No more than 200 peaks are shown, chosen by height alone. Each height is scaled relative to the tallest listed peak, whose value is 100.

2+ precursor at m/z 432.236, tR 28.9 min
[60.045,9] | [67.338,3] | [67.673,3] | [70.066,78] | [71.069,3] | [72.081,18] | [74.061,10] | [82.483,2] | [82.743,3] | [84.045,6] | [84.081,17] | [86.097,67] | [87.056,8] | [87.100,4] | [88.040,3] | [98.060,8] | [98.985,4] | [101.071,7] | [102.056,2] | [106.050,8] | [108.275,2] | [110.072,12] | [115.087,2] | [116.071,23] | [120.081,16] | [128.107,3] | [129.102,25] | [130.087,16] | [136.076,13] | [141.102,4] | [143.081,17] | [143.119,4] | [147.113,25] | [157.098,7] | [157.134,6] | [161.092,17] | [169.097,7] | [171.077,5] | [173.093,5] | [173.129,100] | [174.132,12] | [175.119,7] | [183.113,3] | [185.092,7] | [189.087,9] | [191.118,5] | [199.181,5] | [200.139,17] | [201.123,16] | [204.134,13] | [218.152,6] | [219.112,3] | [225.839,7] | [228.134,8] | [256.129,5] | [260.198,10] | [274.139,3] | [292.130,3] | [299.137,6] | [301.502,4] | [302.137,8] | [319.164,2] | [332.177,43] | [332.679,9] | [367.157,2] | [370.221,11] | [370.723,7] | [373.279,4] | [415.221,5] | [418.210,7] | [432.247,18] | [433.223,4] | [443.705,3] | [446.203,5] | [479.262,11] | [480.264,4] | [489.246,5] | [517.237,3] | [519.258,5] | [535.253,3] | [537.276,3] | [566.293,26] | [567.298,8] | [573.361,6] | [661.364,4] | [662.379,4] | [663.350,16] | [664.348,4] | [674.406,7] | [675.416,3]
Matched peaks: {"147.11": "y(1)", "218.15": "y(2)", "479.26": "y(5)", "566.29": "y(6)", "663.35": "y(7)", "332.18": "y(7)^2+", "201.12": "b(2)", "129.10": "y(1)-H2O", "130.09": "y(1)-NH3", "200.14": "y(2)-H2O", "183.11": "b(2)-H2O", "60.05": "a(1)", "173.13": "a(2)", "157.10": "int(PS-CO)", "185.09": "int(PS)", "191.12": "int(FA-CO)", "219.11": "int(FA)", "299.14": "int(PSGG)", "446.20": "int(PSGGF)", "517.24": "int(PSGGFA)", "70.07": "imm P", "84.08": "imm K-NH3", "86.10": "imm L/I", "120.08": "imm F", "71.07": "imm P iso1", "87.10": "imm L/I iso1", "174.13": "a(2) iso1", "332.68": "y(7)^2+ iso1", "480.26": "y(5) iso1", "567.30": "y(6) iso1", "664.35": "y(7) iso1"}
Match: SLPSGGFAK (firm, 98%)
Modifications: none | Share of listed intensity explained: 59% | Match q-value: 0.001 | Organism: Streptomyces peucetius | Measured neutral mass: 862.457 Da | Residues whose order the peaks leave open: S1-L2, G5-F7

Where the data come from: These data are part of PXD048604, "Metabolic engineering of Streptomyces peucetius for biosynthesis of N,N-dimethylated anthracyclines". This one is from Streptomyces peucetius subsp. caesius. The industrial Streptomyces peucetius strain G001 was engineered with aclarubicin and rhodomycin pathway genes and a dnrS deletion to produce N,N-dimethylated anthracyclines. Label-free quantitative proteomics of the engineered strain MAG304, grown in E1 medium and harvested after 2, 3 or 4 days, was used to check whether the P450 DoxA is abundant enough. The digesting enzyme was trypsin. Mass spectrometer: Q Exactive HF. Fragmentation method: HCD.